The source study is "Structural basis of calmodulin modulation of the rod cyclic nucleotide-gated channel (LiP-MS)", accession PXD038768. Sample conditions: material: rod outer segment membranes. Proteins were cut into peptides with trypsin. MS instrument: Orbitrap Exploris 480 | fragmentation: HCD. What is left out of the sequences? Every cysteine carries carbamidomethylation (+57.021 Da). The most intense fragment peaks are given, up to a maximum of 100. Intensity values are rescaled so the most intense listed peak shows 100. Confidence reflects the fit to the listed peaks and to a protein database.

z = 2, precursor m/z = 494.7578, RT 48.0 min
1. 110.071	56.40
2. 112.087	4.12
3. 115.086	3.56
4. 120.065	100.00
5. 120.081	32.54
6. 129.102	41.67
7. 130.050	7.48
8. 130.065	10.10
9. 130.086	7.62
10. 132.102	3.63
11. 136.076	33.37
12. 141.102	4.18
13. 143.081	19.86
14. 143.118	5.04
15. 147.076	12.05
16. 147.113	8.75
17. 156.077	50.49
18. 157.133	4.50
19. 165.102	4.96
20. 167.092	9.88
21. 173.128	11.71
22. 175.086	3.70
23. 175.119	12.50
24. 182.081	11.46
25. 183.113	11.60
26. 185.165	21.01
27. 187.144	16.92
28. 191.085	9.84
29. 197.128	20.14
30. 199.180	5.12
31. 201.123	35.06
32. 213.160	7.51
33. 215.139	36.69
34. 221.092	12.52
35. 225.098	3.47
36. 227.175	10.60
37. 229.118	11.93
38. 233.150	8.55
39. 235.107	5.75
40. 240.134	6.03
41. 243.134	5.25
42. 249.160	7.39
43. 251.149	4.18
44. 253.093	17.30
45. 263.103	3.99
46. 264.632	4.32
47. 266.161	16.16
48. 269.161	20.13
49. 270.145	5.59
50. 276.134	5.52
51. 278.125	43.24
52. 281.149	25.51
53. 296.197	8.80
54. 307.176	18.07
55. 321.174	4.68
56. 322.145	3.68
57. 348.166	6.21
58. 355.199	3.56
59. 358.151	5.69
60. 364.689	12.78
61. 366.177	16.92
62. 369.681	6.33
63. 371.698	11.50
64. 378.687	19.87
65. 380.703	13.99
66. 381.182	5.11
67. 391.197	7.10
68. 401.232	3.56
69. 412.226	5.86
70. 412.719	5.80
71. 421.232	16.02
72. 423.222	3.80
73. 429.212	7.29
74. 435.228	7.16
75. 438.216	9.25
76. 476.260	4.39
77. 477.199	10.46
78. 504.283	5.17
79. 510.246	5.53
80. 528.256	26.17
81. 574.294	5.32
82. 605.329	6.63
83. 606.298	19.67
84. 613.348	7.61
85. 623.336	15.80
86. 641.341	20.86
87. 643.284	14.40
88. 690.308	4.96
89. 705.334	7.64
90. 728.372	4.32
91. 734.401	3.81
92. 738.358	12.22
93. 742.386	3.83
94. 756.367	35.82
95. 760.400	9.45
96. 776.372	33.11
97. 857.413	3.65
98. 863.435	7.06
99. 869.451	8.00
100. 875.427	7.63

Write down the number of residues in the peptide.
The peptide is 8 residues long.

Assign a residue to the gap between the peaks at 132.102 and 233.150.
Here the gap is 101.048, a match for threonine (T) with its residue mass of 101.048.

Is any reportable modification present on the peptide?
No, none to report.

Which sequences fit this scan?
HDKFLDTL (confidence 98%)

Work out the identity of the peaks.
110.071 imm(H), 120.081 imm(F), 132.102 y1, 215.139 y2-H2O, 225.098 a2, 233.150 y2, 253.093 b2, 264.632 b4++, 321.174 b5++, 369.681 b6-H2O++, 378.687 b6++, 391.197 DKF internal, 429.212 b7++, 504.283 DKFL internal, 510.246 b4-H2O, 528.256 b4, 613.348 a5, 623.336 b5-H2O, 641.341 b5, 728.372 a6, 738.358 b6-H2O, 756.367 b6, 857.413 b7

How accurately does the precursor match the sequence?
The calculated m/z is 494.7585, so the error is -1.5 ppm.

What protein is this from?
Transformation/transcription domain associated protein (TRRAP, A0AAA9SH40), residues 2603 to 2610.

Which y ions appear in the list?
y1 and y2.